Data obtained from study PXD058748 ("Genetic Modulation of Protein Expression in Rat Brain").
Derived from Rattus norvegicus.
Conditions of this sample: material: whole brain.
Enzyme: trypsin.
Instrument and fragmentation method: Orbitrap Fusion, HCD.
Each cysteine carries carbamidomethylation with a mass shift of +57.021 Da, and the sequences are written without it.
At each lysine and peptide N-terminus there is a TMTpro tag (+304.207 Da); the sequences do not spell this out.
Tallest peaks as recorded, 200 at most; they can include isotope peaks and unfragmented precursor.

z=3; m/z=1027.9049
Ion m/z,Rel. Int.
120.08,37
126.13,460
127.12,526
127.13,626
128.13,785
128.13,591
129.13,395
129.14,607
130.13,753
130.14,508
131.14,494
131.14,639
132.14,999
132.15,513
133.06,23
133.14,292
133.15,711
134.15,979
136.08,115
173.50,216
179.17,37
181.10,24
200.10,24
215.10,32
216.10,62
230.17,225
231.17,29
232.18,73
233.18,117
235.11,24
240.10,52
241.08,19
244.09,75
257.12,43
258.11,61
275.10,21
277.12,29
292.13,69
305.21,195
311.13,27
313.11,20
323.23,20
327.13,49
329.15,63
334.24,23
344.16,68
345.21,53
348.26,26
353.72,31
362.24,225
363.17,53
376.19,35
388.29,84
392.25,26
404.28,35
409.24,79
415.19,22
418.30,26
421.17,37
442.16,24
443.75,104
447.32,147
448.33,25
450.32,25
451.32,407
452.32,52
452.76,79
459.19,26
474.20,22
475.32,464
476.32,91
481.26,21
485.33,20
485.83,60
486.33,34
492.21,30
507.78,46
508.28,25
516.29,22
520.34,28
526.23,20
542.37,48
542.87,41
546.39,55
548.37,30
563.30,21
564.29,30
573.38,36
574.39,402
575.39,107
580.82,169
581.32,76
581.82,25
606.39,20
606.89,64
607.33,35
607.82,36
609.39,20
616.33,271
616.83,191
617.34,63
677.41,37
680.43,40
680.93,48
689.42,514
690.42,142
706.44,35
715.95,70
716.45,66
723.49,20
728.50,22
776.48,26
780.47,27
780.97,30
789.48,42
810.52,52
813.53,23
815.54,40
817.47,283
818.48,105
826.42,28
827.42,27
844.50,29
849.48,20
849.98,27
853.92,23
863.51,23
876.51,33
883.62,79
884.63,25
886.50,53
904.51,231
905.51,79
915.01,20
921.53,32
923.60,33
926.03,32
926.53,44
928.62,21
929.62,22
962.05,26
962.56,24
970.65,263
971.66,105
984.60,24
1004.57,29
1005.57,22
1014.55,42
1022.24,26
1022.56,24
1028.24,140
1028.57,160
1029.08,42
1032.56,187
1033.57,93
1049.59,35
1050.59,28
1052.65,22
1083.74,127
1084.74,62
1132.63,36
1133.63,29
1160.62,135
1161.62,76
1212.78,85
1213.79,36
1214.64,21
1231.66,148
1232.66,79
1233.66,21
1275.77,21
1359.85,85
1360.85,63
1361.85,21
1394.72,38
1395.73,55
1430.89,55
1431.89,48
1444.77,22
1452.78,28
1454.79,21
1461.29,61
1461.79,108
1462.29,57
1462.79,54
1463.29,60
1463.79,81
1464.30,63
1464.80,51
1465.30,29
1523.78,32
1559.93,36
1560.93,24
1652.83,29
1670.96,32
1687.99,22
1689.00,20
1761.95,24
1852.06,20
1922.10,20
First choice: GIVDQSQQAYQEAFEISKK, probability 99%
Modified residues: only the fixed ones; Backbone bonds with an ion: 18 of 18; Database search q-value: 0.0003; Protein: 14-3-3 protein zeta/delta (Ywhaz, P63102); Position in protein: 140-158; Protein's organism: Rattus norvegicus; Neutral mass: 3080.693 Da
Fragment annotation:
132.14	reporter ion
134.15	reporter ion
128.13	reporter ion
130.13	reporter ion
133.15	reporter ion
131.14	reporter ion
127.13	reporter ion
129.14	reporter ion
128.13	reporter ion
127.12	reporter ion
689.42	b4+
132.15	reporter ion
130.14	reporter ion
131.14	reporter ion
475.32	b2+
126.13	reporter ion
451.32	y1+
574.39	b3+
129.13	reporter ion
133.14	reporter ion
817.47	b5+
970.65	y3+
904.51	b6+
362.24	b1+
305.21	whole tag
1032.56	b7+
1231.66	b9+
447.32	a2+
690.42	b4+ iso1
1160.62	b8+
1083.74	y4+
136.08	imm. Y
575.39	b3+ iso1
818.48	b5+ iso1
971.66	y3+ iso1
1033.57	b7+ iso1
476.32	b2+ iso1
1359.85	y6+
1212.78	y5+
883.62	y2+
1232.66	b9+ iso1
905.51	b6+ iso1
1161.62	b8+ iso1
244.09	int. DQ
715.95	y7++
292.13	int. YQ
344.16	int. QSQ
716.45	y7++ iso1
606.89	y5++
1360.85	y6+ iso1
329.15	int. QEA
216.10	int. QS
1084.74	y4+ iso1
258.11	int. QE
485.83	y3++
1395.73	b10+ iso1
546.39	a3+
1430.89	y7+
886.50	b6-H2O+
363.17	int. QAY
452.32	y1+ iso1
240.10	int. QE-H2O
542.37	y4++
1431.89	y7+ iso1
680.93	y6++ iso1
926.53	y10++ iso1
257.12	int. QQ
1014.55	b7-H2O+
789.48	a5+
542.87	y4++ iso1
680.43	y6++
1394.72	b10+
120.08	imm. F
421.17	int. YQE
1132.63	a8+
1559.93	y8+
1213.79	y5+ iso1
486.33	y3++ iso1
876.51	a6+
1670.96	y9-NH3+
926.03	y10++
215.10	int. VD
780.97	y8++ iso1
492.21	int. AYQE
844.50	y9++
277.12	int. FE
1004.57	a7+
1133.63	a8+ iso1
520.34	int. SK
311.13	int. QEA-H2O
780.47	y8++
1022.24	precursor-NH3+++
459.19	int. DQSQ
448.33	a2+ iso1
884.63	y2+ iso1
1022.56	precursor-NH3+++ iso1
1560.93	y8+ iso1
235.11	int. AY
200.10	int. QA
334.24	a1+
1687.99	y9+
415.19	int. SQQA
1005.57	a7+ iso1
1361.85	y6+ iso2
1214.64	b9-NH3+
1233.66	b9+ iso2
1689.00	y9+ iso1
1922.10	y11+